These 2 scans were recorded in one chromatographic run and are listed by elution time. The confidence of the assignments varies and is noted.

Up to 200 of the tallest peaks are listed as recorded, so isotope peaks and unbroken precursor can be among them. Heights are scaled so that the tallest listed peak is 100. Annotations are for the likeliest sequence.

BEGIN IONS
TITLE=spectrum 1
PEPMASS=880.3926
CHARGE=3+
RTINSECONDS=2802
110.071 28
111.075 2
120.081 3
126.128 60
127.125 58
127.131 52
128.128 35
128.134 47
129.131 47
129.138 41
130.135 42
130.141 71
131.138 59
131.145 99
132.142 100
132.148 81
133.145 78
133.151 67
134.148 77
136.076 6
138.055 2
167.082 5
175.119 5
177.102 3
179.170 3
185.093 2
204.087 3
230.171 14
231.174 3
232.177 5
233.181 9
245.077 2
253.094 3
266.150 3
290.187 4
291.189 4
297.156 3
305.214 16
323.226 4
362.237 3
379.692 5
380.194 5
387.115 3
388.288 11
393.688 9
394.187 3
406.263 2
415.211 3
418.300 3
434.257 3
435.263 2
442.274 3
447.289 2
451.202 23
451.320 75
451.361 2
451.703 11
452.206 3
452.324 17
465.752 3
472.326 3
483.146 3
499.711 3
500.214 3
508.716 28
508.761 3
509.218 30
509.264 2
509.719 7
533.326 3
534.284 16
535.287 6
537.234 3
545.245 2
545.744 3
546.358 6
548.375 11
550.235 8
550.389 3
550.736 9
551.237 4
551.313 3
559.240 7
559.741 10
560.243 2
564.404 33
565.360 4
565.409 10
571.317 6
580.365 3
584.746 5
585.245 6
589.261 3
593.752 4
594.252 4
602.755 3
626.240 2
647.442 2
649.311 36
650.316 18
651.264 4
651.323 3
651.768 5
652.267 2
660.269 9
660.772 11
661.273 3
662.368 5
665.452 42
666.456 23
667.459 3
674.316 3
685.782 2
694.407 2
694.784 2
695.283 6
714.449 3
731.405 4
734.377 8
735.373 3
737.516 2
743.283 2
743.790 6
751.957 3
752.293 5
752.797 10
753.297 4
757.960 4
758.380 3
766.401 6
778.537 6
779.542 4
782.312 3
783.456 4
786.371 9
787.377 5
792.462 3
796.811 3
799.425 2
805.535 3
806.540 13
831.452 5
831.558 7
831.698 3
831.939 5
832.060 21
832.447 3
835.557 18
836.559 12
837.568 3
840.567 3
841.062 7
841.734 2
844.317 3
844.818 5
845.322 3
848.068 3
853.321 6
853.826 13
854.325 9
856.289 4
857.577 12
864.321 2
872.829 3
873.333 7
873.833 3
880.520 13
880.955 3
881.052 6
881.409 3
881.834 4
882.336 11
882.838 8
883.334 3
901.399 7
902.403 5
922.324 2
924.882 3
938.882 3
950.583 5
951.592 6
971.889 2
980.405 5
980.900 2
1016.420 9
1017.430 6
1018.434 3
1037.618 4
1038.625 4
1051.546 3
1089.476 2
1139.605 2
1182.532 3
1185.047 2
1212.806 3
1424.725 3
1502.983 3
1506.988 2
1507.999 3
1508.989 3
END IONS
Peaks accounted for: 110.071 H immonium, 111.075 H immonium M+1, 126.128 tag reporter, 127.125 tag reporter, 127.131 tag reporter, 128.128 tag reporter, 128.134 tag reporter, 129.131 tag reporter, 129.138 tag reporter, 130.135 tag reporter, 130.141 tag reporter, 131.138 tag reporter, 131.145 tag reporter, 132.142 tag reporter, 132.148 tag reporter, 133.145 tag reporter, 133.151 tag reporter, 134.148 tag reporter, 253.094 int. DH, 305.214 tag ion, 362.237 b1, 393.688 b5^2, 394.187 b5^2 M+1, 451.202 b6^2, 451.320 y1, 451.703 b6^2 M+1, 452.206 b6^2 M+2, 483.146 int. DDHD, 499.711 b7-H2O^2, 500.214 b7-H2O^2 M+1, 508.716 b7^2, 509.218 b7^2 M+1, 509.719 b7^2 M+2, 534.284 b3, 535.287 b3 M+1, 550.235 b8-H2O^2, 550.736 b8-H2O^2 M+1, 551.237 b8-H2O^2 M+2, 559.240 b8^2, 559.741 b8^2 M+1, 560.243 b8^2 M+2, 564.404 y2, 565.409 y2 M+1, 593.752 b9-H3PO4^2, 594.252 b9-H3PO4^2 M+1, 647.442 y3-H2O, 649.311 b4, 650.316 b4 M+1, 651.264 b10-H3PO4^2, 651.323 b4 M+2, 651.768 b10-H3PO4^2 M+1, 652.267 b10-H3PO4^2 M+2, 665.452 y3, 666.456 y3 M+1, 667.459 y3 M+2, 694.784 b11-H3PO4^2, 695.283 b11-H3PO4^2 M+1, 752.293 b12-H3PO4^2, 752.797 b12-H3PO4^2 M+1, 753.297 b12-H3PO4^2 M+2, 758.380 a5, 778.537 y4, 779.542 y4 M+1, 786.371 b5, 787.377 b5 M+1, 835.557 y5, 836.559 y5 M+1, 837.568 y5 M+2, 853.321 b14-H3PO4^2, 853.826 b14-H3PO4^2 M+1, 854.325 b14-H3PO4^2 M+2, 901.399 b6, 902.403 b6 M+1, 950.583 y6, 951.592 y6 M+1, 1016.420 b7, 1017.430 b7 M+1, 1018.434 b7 M+2, 1037.618 y7, 1038.625 y7 M+1
Top hit: [TMTpro]-GGDDHDDTS[Phospho]DSDSDGLTLK[TMTpro] picked at isotope +1
Reliability: 0.40
Other possibilities: [TMTpro]-GGDDHDDT[Phospho]SDSDSDGLTLK[TMTpro] picked at isotope +1 (0.35); [TMTpro]-GGDDHDDTSDS[Phospho]DSDGLTLK[TMTpro] picked at isotope +1 (0.20)

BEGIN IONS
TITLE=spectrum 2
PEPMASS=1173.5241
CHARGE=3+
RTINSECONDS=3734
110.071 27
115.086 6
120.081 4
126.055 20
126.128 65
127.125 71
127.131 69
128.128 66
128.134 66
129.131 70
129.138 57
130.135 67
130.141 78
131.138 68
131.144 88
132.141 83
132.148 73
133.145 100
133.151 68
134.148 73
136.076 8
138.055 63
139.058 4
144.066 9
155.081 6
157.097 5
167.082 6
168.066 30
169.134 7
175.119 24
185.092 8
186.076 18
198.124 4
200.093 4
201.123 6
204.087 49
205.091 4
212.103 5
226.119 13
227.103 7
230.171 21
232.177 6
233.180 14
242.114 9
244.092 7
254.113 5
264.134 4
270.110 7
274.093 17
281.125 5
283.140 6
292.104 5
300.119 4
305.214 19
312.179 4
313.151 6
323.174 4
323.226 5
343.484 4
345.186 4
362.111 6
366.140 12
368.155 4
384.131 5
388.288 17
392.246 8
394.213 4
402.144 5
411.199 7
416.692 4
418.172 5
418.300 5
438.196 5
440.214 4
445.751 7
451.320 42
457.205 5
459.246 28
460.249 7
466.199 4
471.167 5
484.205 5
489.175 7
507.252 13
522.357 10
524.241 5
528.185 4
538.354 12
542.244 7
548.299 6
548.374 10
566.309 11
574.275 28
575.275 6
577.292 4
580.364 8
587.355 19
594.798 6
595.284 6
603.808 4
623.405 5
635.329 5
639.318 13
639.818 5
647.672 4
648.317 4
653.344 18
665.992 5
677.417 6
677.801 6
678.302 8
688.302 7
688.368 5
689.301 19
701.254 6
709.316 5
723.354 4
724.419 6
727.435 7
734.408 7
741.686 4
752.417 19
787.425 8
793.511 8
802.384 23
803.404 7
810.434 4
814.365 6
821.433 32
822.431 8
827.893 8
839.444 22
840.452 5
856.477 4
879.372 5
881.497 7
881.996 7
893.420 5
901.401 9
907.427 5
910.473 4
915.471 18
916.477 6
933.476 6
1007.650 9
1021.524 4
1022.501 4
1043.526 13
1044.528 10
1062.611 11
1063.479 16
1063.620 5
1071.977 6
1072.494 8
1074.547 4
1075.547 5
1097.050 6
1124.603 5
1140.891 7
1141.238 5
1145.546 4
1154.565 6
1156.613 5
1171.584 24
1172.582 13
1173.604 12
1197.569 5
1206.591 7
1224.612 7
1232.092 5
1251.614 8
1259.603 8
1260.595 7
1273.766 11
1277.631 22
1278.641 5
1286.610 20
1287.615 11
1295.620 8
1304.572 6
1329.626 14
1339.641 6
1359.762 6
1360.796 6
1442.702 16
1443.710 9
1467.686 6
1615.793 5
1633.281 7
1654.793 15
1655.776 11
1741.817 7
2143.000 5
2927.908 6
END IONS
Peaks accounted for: 110.071 H immonium, 120.081 F immonium, 126.128 tag reporter, 127.125 tag reporter, 127.131 tag reporter, 128.128 tag reporter, 128.134 tag reporter, 129.131 tag reporter, 129.138 tag reporter, 130.135 tag reporter, 130.141 tag reporter, 131.138 tag reporter, 131.144 tag reporter, 132.141 tag reporter, 132.148 tag reporter, 133.145 tag reporter, 133.151 tag reporter, 134.148 tag reporter, 175.119 y1, 226.119 int. APG, 242.114 int. PGS, 270.110 int. PDG, 283.140 int. NAP, 300.119 int. SPD, 305.214 tag ion, 312.179 y2, 313.151 int. APGS, 392.246 b1, 402.144 int. PGSC[Carbamidomethyl], 459.246 y3, 460.249 y3 M+1, 484.205 int. PDGVD, 489.175 int. PGSC[Carbamidomethyl]S, 548.299 b3-H2O, 566.309 b3, 574.275 y4, 575.275 y4 M+1, 577.292 y9-H2O^2, 635.329 b4-H2O, 653.344 b4, 689.301 y5, 724.419 a5, 734.408 b5-H2O, 752.417 b5, 802.384 y6, 821.433 b6-H2O, 822.431 b6-H2O M+1, 827.893 y14^2, 839.444 b6, 840.452 b6 M+1, 915.471 y7, 916.477 y7 M+1, 1043.526 y8, 1044.528 y8 M+1, 1071.977 y19^2, 1154.565 y9-NH3, 1171.584 y9, 1172.582 y9 M+1, 1206.591 b10-H3PO4, 1277.631 b11-H3PO4, 1278.641 b11-H3PO4 M+1, 1286.610 y10, 1287.615 y10 M+1, 1304.572 b10, 1442.702 y12, 1443.710 y12 M+1, 1654.793 y14, 1741.817 y15
Top hit: [TMTpro]-SSSSVSPS[Phospho]SNAPGSC[Carbamidomethyl]SPDGVDQQLLDDFHR picked at isotope +1
Reliability: 0.45
Other possibilities: [TMTpro]-SSSSVS[Phospho]PSSNAPGSC[Carbamidomethyl]SPDGVDQQLLDDFHR picked at isotope +1 (0.30); [TMTpro]-SSSSVSPSS[Phospho]NAPGSC[Carbamidomethyl]SPDGVDQQLLDDFHR picked at isotope +1 (0.25)

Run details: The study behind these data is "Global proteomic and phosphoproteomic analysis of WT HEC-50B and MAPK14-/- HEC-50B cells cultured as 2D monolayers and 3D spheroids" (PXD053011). The sample was prepared from Homo sapiens. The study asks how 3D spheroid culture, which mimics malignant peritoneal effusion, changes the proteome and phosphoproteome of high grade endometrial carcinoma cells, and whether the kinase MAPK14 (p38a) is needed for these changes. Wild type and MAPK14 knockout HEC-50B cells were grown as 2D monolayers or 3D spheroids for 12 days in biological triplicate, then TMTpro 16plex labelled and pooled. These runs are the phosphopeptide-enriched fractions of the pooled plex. CSK lysis, reduction/alkylation, LysC/trypsin digestion, TMTpro 16plex labelling, pooling, high pH reversed-phase fractionation, Fe-NTA phosphopeptide enrichment; nanoLC on Aurora C18, 100 min gradient, Orbitrap Exploris 480 turboTMTpro, HCD. The sample: strain: HEC-50B; material: cells; time: 12 days culture; extract: phosphopeptides (Fe-NTA enrichment); mixed conditions: wild type and MAPK14 knockout, 2D monolayer and 3D spheroid; fraction: 4. Peptides were generated by digestion with trypsin. Instrument: Orbitrap Exploris 480, HCD.